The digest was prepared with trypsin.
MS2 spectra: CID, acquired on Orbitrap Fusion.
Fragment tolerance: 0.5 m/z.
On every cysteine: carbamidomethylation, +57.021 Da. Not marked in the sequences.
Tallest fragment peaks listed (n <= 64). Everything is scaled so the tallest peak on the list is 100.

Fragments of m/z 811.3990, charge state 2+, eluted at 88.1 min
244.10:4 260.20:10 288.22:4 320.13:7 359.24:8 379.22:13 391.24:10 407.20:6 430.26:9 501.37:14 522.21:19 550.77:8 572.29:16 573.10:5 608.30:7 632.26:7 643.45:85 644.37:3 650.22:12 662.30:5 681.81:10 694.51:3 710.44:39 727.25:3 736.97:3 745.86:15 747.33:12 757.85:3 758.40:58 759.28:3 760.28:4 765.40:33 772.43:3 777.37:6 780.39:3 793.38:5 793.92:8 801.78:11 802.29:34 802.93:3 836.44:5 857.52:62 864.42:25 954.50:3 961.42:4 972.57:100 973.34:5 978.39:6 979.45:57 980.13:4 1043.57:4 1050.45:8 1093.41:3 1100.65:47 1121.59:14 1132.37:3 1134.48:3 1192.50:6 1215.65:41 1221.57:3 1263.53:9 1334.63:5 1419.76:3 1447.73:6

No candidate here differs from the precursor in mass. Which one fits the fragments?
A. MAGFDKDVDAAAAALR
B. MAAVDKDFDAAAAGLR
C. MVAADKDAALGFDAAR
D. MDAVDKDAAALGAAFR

Answer: A
b and y ions matched to peaks: 32 for A, 7 for B, 6 for C and 3 for D.

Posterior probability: 0.99
Annotated peaks:
- 260.20: b3
- 288.22: y2
- 359.24: y3
- 379.22: a4
- 407.20: b4
- 430.26: y4
- 501.37: y5
- 522.21: b5
- 550.77: y11^2
- 572.29: y6
- 573.10: y6+i
- 608.30: y12^2
- 632.26: b6-H2O
- 643.45: y7
- 644.37: y7+i
- 650.22: b6
- 681.81: y13^2
- 710.44: y14^2
- 745.86: y15^2
- 747.33: b7-H2O
- 758.40: y8
- 759.28: y8+i
- 765.40: b7
- 802.29: precursor-H2O^2
- 836.44: a8
- 857.52: y9
- 864.42: b8
- 954.50: y10-H2O
- 961.42: b9-H2O
- 972.57: y10
- 979.45: b9
- 1050.45: b10
- 1100.65: y11
- 1121.59: b11
- 1192.50: b12
- 1215.65: y12
- 1263.53: b13
- 1334.63: b14
- 1447.73: b15